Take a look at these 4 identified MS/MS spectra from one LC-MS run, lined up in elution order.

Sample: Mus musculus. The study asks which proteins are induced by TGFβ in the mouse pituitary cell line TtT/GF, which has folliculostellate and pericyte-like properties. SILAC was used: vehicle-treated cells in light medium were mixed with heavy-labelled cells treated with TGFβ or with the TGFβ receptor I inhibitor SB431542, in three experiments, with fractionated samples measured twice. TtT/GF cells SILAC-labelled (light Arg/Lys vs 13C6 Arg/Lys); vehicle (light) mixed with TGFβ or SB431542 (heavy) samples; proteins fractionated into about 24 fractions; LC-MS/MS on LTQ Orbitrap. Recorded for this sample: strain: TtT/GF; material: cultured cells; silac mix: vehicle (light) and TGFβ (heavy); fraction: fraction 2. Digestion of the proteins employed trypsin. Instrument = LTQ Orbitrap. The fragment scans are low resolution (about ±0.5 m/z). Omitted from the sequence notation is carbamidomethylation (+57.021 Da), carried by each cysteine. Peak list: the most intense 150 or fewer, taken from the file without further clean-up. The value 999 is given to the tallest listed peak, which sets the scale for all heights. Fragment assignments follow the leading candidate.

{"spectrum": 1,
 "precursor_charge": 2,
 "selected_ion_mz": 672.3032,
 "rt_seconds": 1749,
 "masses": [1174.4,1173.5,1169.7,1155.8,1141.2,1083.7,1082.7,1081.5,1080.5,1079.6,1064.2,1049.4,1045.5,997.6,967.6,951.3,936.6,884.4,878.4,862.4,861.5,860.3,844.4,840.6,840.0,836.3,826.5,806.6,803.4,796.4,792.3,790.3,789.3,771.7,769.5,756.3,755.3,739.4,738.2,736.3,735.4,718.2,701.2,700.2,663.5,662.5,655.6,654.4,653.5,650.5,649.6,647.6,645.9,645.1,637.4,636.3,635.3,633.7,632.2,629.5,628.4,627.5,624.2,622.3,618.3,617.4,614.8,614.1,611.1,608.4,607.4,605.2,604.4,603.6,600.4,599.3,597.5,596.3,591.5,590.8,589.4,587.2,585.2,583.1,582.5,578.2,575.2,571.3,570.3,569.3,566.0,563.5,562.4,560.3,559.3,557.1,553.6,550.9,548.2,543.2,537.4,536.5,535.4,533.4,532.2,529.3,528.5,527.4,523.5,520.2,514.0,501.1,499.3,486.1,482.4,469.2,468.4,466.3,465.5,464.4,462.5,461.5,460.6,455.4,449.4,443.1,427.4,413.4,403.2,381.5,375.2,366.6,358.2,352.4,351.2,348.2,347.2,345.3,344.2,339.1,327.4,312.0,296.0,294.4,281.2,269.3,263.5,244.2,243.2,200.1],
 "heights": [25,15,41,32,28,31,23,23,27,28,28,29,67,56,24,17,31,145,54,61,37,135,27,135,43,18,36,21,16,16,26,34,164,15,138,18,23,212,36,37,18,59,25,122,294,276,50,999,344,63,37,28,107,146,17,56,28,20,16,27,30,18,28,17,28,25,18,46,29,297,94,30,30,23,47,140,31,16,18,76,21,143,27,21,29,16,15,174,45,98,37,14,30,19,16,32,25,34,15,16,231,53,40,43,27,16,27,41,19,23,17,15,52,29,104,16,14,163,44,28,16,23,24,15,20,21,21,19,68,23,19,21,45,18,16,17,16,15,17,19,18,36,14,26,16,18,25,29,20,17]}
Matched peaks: b2-H2O at 243.2 | b3-H2O at 358.2 | y4 at 466.3 | b4-H2O at 486.1 | y5 at 537.4 | b5-H2O at 587.2 | b5 at 605.2 | y6 at 608.4 | precursor-H2O^2+ at 663.5 | b6-H2O at 718.2 | b6 at 736.3 | y7 at 739.4 | b7-H2O at 789.3 | y8 at 840.6 | b8-H2O at 860.3 | b8-H2O 13C at 861.5 | b8 at 878.4 | b10-H2O at 1045.5
Suggested sequence: EMDQTMAANAQK[Label:13C(6)]
Confidence: high

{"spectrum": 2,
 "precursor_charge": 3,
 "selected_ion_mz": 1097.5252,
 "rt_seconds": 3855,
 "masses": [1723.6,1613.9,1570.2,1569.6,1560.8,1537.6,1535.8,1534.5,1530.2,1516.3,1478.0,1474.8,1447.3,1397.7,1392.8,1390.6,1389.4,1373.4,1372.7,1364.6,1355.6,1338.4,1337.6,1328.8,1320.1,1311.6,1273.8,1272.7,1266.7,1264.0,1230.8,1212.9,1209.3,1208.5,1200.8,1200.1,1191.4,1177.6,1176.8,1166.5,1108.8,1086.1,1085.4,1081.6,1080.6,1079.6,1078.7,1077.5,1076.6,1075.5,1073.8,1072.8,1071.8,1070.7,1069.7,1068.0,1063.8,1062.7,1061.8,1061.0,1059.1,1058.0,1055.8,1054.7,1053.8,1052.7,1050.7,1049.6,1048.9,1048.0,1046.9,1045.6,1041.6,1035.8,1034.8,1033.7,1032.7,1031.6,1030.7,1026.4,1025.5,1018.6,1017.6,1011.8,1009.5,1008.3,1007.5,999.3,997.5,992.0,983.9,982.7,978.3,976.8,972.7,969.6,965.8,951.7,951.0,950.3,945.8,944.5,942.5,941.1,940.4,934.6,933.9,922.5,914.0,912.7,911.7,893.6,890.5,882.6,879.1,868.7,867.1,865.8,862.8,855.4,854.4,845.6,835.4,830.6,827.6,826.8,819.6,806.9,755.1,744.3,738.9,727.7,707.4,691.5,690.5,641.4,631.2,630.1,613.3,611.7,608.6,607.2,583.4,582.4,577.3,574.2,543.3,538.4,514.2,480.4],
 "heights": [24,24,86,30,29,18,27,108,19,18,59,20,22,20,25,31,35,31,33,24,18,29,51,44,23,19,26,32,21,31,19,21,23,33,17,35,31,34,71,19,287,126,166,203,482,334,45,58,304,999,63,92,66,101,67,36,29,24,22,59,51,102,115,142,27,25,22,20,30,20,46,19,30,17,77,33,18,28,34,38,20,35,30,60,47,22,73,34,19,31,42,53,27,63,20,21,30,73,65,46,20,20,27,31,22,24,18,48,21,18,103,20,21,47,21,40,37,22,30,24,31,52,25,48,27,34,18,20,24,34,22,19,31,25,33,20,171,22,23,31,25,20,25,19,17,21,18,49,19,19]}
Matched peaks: y6 at 608.6 | b20^2+ at 1058.0 | y11 at 1075.5 | b21^2+ at 1108.8 | y14 at 1392.8 | b30^2+ at 1534.5 | b15 at 1613.9
Suggested sequence: ALETMAEQTTDVVHSPSTDTTPGPDTEAALAK[Label:13C(6)]
Confidence: high

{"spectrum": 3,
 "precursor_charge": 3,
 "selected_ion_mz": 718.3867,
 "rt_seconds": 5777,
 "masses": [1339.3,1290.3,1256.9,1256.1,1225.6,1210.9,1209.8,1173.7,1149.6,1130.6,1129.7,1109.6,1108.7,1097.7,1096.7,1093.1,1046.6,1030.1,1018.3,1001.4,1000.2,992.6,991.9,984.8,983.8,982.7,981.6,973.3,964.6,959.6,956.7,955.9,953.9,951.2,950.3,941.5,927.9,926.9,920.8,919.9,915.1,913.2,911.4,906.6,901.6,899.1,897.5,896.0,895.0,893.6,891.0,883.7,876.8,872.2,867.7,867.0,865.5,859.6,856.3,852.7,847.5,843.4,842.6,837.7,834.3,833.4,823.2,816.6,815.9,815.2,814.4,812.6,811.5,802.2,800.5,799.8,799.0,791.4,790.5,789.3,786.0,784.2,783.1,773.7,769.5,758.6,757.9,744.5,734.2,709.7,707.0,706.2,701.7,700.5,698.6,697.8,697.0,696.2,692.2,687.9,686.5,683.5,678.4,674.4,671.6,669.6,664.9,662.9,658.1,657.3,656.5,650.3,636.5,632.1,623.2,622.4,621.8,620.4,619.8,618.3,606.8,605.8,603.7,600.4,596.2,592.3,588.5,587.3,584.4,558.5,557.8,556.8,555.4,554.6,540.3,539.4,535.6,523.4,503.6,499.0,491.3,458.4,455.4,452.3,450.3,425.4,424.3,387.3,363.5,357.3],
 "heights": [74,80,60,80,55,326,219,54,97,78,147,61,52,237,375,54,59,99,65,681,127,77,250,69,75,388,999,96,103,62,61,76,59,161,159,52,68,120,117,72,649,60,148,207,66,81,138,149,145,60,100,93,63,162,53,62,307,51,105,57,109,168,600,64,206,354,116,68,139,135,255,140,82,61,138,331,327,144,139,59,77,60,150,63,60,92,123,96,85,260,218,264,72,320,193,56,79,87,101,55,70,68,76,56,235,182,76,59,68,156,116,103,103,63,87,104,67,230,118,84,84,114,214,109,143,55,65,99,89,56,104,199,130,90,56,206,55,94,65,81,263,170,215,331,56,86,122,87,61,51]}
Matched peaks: b3 at 357.3 | y4 at 424.3 | b4-H2O at 452.3 | y5 at 555.4 | y12^2+ at 605.8 | b13^2+ at 671.6 | y16^2+ at 799.0 | b16^2+ at 799.8 | y8 at 812.6 | y17^2+ at 842.6 | b17^2+ at 865.5 | y18^2+ at 899.1 | y9 at 911.4 | b18^2+ at 915.1 | b20^2+ at 1001.4 | y12 at 1210.9
Suggested sequence: EINLSPDSSSVIVSGLMVATK[Label:13C(6)]
Confidence: high

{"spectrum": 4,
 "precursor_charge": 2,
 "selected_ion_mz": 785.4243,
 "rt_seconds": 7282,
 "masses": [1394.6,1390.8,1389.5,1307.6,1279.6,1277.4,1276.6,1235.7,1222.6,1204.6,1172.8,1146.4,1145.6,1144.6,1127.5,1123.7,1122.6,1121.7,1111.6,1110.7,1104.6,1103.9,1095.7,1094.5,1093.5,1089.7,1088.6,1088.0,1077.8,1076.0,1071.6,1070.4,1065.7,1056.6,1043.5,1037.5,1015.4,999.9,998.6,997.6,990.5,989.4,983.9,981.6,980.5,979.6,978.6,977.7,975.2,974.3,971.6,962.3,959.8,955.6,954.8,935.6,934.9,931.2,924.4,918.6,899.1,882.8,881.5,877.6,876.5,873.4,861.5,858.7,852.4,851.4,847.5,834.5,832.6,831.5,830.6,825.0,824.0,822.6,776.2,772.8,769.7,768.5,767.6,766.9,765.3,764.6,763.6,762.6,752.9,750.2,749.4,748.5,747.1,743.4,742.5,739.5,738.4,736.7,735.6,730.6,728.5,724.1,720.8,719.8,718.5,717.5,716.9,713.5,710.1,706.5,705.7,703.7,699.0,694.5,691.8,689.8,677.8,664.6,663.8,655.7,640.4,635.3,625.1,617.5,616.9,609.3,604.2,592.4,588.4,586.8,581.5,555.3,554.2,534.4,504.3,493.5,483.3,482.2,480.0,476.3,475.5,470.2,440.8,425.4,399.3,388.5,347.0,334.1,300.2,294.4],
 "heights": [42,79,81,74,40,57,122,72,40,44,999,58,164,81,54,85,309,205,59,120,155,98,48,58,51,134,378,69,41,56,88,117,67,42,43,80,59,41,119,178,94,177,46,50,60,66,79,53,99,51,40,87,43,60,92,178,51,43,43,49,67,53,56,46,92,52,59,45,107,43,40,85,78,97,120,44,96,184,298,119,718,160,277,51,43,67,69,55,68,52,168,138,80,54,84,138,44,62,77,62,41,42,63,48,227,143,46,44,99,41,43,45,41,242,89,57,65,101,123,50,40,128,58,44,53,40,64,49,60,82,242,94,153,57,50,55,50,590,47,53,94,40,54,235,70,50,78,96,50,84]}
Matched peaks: y2 at 294.4 | y3 at 425.4 | y4 at 482.2 | y4 13C at 483.3 | y5 at 581.5 | b6 at 635.3 | y6 at 694.5 | b7 at 748.5 | y7 at 822.6 | b8 at 876.5 | b8 13C at 877.6 | y8 at 935.6 | b9-H2O at 971.6 | b9 at 989.4 | b9 13C at 990.5 | b10 at 1088.6 | b10 13C at 1089.7 | y10 at 1121.7 | b11 at 1145.6 | b11 13C at 1146.4 | b12 at 1276.6
Suggested sequence: DGEFSVLQLVGMLR[Label:13C(6)]
Confidence: high